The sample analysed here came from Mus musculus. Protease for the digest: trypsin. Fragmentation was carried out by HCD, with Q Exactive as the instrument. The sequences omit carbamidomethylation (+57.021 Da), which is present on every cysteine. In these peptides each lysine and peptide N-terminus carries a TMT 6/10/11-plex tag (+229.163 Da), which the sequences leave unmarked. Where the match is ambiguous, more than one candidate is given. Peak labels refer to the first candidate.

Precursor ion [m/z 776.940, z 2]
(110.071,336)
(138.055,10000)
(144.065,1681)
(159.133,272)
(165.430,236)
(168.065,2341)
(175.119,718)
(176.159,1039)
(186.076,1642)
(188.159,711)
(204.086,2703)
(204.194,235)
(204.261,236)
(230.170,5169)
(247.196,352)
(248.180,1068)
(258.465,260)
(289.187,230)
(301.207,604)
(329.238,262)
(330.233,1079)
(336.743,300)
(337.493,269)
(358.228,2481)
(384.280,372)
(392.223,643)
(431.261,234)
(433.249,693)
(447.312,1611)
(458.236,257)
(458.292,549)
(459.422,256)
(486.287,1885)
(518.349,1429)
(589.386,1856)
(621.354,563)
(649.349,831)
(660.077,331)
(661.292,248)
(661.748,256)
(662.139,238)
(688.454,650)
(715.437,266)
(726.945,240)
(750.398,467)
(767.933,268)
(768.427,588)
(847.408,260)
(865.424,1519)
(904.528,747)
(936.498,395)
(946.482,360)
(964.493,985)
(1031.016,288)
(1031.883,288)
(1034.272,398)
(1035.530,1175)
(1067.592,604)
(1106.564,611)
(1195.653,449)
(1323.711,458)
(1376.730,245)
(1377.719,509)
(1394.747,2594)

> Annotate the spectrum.
* 447.31 = y_2+
* 688.45 = y_4+
* 904.53 = y_6+
* 1067.59 = y_7+
* 1195.65 = y_8+
* 358.23 = b_1+
* 486.29 = b_2+
* 649.35 = b_3+
* 750.40 = b_4+
* 865.42 = b_5+
* 1106.56 = b_7+
* 847.41 = b_5-H2O+
* 330.23 = a_1+
* 458.29 = a_2+
* 621.35 = a_3+
* 767.93 = prec-H2O++
* 768.43 = prec-NH3++
* 230.17 = cleaved tag

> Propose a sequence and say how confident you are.
#1 QQYTN[Deamidated]QLAK (0.99)

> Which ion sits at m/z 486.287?
Identity of m/z 486.287: b_2+ - the first 2 residues (QQ), charge 1+.

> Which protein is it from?
Syntaxin-7 (Stx7, O70439), residues 56 to 64.

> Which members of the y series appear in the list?
y2, y4, y6, y7 and y8.